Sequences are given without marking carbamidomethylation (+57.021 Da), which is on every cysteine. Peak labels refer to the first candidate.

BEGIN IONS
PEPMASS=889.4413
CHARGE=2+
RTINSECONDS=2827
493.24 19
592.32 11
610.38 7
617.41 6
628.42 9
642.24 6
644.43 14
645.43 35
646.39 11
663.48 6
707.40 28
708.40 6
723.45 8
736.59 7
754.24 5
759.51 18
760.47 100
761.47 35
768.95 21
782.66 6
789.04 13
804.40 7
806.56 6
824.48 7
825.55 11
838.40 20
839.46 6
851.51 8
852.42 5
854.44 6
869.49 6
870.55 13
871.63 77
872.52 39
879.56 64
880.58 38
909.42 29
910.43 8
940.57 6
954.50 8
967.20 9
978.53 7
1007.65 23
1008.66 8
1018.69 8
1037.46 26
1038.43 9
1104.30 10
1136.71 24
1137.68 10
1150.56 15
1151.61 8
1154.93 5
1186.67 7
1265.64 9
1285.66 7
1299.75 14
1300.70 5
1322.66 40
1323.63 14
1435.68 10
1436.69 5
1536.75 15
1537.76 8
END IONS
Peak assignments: 493.24 (y5) | 592.32 (y6 +V) | 707.40 (y7 +D) | 838.40 (y8 +M) | 909.42 (y9 +A) | 1037.46 (y10 +Q) | 1150.56 (y11 +L) | 1265.64 (y12 +D) | 1322.66 (y13 +G) | 1435.68 (y14 +I) | 1536.75 (y15 +T) | 768.95 (y15(2+)) | 628.42 (b6) | 869.49 (b8 +LQ) | 940.57 (b9 +A) | 1186.67 (b11 +MD) | 1285.66 (b12 +V) | 610.38 (b6-H2O) | 723.45 (b7-H2O) | 851.51 (b8-H2O) | 708.40 (y7+i) | 839.46 (y8+i) | 910.43 (y9+i) | 1038.43 (y10+i) | 1151.61 (y11+i) | 1323.63 (y13+i) | 1436.69 (y14+i) | 1537.76 (y15+i)
Matches:
#1 LQTIGDLQAMDVSSSGR 99%
Monoisotopic mass: 1776.8676 Da; Precursor mass error: +0.2 ppm; Intensity explained: 35%; Cleavages seen: 11 of 16; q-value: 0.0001; Organism: Chlamydomonas reinhardtii; Precursor neutral mass: 1776.868 Da; Residues the ladder does not order: L1-Q2, S13-R17

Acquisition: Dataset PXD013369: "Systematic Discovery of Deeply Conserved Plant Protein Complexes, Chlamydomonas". Sample: Chlamydomonas reinhardtii. Native lysis (liquid N2 grinding, freeze-thaw, NP40 buffer, sonication) or CelLytic PN nuclear extraction; SEC (BioSep-SEC-s4000) or mixed-bed ion exchange (PolyWAX-PolyWAX-PolyCAT); trypsin digestion (SP3 or in solution); C18 desalting; 75 min topspeed CID LC-MS/MS on Orbitrap Fusion or Fusion Lumos. Sample details: run type: fraction series; material: whole cells; fraction: 50. Proteolysis: trypsin. Fragmentation | CID. Fragment m/z values are accurate only to about 0.5.